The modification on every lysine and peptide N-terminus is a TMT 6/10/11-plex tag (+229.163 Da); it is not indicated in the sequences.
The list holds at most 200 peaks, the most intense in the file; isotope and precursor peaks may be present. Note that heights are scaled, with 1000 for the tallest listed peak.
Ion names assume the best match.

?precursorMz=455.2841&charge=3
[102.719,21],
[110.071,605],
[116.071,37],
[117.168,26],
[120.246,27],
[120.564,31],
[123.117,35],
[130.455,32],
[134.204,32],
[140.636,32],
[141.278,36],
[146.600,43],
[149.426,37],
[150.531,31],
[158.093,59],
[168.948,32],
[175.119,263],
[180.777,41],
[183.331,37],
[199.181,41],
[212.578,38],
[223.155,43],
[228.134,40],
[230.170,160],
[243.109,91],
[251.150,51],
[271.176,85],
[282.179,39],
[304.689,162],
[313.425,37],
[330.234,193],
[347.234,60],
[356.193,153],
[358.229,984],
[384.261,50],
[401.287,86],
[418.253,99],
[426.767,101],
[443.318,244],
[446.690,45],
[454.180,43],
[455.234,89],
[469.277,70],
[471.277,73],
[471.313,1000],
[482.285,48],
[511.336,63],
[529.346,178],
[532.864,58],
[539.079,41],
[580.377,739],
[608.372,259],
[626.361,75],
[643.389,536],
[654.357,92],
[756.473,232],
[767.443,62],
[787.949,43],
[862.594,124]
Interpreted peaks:
175.12 y1 +R
401.29 y3 +LI
529.35 y4 +Q
643.39 y5 +N
756.47 y6 +L
358.23 b1 +Q
471.31 b2 +L
608.37 b3 +H
304.69 b3++
418.25 b5++ +LN
482.29 b6++ +Q
158.09 y1-NH3
271.18 y2-NH3
384.26 y3-NH3
511.34 y4-H2O
626.36 y5-NH3
330.23 a1
443.32 a2
580.38 a3
223.16 int. LH-CO
228.13 int. LN
243.11 int. NQ
251.15 int. LH
356.19 int. LNQ
469.28 int. LNQL
110.07 H immonium
230.17 whole tag
Peptide call: QLHLNQLIR
Confidence: secure
Mods: only the fixed ones
Precursor error: +0.4 ppm
Intensity explained: 81%
Bonds covered: 7 of 8
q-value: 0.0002
Protein match: DNA replication licensing factor MCM2 (MCM2, A0A8C0TZW4)

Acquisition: Sample organism: Canis lupus familiaris. Conditions of this sample: strain: MDCK-II. Enzymatic digestion was performed using trypsin. Measured on Orbitrap Fusion Lumos.